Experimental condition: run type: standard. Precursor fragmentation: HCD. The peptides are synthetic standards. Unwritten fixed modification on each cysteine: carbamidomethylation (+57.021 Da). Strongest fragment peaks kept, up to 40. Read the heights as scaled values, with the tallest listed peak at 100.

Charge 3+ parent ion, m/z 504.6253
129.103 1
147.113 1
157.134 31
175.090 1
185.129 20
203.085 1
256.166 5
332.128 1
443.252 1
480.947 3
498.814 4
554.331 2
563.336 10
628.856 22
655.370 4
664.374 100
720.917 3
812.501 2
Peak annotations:
y1-18	129.103
y1	147.113
a2	157.134
internal AM-28	175.090
b2	185.129
internal AM	203.085
b3	256.166
internal AME	332.128
y12^3	443.252
y13^3	480.947
y9^2	498.814
y10-18^2	554.331
y10^2	563.336
y11^2	628.856
y12-18^2	655.370
y12^2	664.374
y13^2	720.917
y7	812.501
Best candidate: ALAMEALSHLSKLK, probability 0.99
Formula: C67H118N18O19S | Monoisotopic mass: 1510.8541 Da | Mass error: -0.0 ppm | Intensity explained: 100%